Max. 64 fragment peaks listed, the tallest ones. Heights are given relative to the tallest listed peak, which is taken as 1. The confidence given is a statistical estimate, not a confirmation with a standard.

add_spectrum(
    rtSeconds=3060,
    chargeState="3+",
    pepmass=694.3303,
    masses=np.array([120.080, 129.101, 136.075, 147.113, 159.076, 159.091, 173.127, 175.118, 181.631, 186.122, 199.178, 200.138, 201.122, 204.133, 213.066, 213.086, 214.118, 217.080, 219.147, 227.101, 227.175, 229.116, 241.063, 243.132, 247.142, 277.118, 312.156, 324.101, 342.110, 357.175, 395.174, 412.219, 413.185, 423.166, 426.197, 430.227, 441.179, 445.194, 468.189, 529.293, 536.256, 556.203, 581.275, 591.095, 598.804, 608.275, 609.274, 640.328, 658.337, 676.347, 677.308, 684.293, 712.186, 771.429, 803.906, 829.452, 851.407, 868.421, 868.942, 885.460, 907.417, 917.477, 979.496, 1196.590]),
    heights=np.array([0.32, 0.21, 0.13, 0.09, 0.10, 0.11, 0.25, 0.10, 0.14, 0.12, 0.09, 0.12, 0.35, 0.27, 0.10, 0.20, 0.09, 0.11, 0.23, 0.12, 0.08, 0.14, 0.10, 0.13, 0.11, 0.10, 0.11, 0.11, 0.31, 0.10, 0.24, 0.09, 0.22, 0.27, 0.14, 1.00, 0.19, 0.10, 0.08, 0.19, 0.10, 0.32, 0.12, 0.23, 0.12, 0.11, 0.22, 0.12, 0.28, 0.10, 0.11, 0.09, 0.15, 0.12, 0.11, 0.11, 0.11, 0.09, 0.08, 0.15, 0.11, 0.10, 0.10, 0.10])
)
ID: C(pyrocam)PTVDIDTPDVNIEVPEGK
Confidence: 75%
Peaks accounted for: y1 147.113; y2 204.133; y4 430.227; y5 529.293; y6 658.337; y7 771.429; y8 885.460; y11 2+ 598.804; b2 241.063; b3 342.110; b4 441.179; b5 556.203; y1-H2O 129.101; y2-H2O 186.122; y4-H2O 412.219; y6-H2O 640.328; b3-H2O 324.101; b4-H2O 423.166; a2 213.066; a4 413.185; internal PDV 312.156; internal NIE 357.175; internal PDVN 426.197

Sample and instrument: The biological material was derived from Mus musculus. Conditions of this sample: material: keratinocytes; genotype: Cre-inducible TurboID-MAP3K1 transgenic. Digestion of the proteins employed trypsin. Peptides were fragmented with HCD and the spectra were recorded on Orbitrap Eclipse.